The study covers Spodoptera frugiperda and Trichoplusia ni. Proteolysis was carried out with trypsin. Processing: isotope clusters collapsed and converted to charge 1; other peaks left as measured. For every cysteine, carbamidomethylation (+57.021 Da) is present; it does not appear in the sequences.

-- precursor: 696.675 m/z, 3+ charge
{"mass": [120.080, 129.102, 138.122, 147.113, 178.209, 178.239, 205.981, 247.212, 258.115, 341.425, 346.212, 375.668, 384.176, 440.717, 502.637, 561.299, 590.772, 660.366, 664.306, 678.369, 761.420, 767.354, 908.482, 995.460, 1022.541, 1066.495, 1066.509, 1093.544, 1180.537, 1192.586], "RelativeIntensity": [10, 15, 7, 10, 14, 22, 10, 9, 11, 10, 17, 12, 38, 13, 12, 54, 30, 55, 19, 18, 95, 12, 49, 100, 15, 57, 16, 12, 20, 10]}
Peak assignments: [(147.113, "y1"), (346.212, "y3"), (561.299, "y5"), (660.366, "y6"), (761.420, "y7"), (908.482, "y8"), (1022.541, "y9"), (1093.544, "y10"), (767.354, "b8"), (384.176, "b8^2"), (440.717, "b9^2"), (995.460, "b10"), (1066.495, "b11"), (1180.537, "b12"), (590.772, "b12^2"), (664.306, "b13^2"), (129.102, "y1-18"), (375.668, "b8-17^2"), (120.080, "imm F")]
Interpretation: KGGQGHSDLDANFTVSQAQK
Match confidence: near certain, 99%
Next best: none close
Modified residues: none | Elemental formula: C87H138N28O32 | Monoisotopic mass: 2087.0032 Da | Intensity explained: 82% | Backbone bonds with an ion: 10 of 19 | Neutral mass: 2087.003 Da | Order not shown by the fragments: K1-D8, S16-Q17, A18-Q19